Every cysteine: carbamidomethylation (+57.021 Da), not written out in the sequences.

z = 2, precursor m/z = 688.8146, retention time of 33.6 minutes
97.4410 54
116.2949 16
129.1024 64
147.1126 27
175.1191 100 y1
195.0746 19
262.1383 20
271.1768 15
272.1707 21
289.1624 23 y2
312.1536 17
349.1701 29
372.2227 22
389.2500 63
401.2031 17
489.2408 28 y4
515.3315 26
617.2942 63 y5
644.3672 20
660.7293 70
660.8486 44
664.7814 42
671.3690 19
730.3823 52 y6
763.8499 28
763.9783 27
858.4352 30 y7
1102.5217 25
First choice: QM(+15.99)NEQLQAENR
ID confidence: 99%
PTMs: oxidation on M2; Elemental formula: C53H89N19O22S; Calculated mass: 1375.6150 Da; Mass error: -0.3 ppm; Intensity explained: 30%; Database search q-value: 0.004; Source protein: Protein phosphatase 1 regulatory subunit (Ppp1r12b, A6H644); Order taken from the database: Q1-E4, A8-E9

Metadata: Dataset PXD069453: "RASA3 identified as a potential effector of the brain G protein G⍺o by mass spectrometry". Sampled organism(s): Mus musculus. The sample: material: whole brain lysate immunoprecipitate; treatment: control IgG IP; extract: gel plug in-gel tryptic digest. Protein digestion was performed with trypsin. The instrument used was Q Exactive Plus.